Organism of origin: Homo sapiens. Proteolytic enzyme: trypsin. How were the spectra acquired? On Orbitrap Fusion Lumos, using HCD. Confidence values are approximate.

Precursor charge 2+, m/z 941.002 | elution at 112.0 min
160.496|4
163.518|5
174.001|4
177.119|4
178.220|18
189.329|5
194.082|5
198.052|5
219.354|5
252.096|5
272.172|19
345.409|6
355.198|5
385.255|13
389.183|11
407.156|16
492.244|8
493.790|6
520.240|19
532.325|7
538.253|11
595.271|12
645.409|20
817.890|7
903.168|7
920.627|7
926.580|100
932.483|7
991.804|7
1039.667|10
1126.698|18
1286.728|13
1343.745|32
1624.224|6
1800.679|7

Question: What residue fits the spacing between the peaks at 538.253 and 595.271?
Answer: The separation is 57.018, consistent with glycine (G) at residue mass 57.021.

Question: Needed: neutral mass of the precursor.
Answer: Neutral mass = 2 × (m/z − 1.00728) = 1879.989 Da.

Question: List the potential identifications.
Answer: (-17.03)-QEPSLGC(+57.02)SIPAILFLPR 99%

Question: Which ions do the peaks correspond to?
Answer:
  272.172 y(2)
  355.198 int(PSLG)
  385.255 y(3)
  407.156 b(4)-H2O
  520.240 b(5)-H2O
  532.325 y(4)
  538.253 b(5)
  595.271 b(6)
  645.409 y(5)
  926.580 y(8)
  932.483 prec-NH3²⁺
  1039.667 y(9)
  1126.698 y(10)
  1286.728 y(11)
  1343.745 y(12)

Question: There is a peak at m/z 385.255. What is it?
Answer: Ion y(3) is the peak at m/z 385.255: the last 3 residues (LPR), charge 1+.

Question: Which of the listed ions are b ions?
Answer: b5 and b6.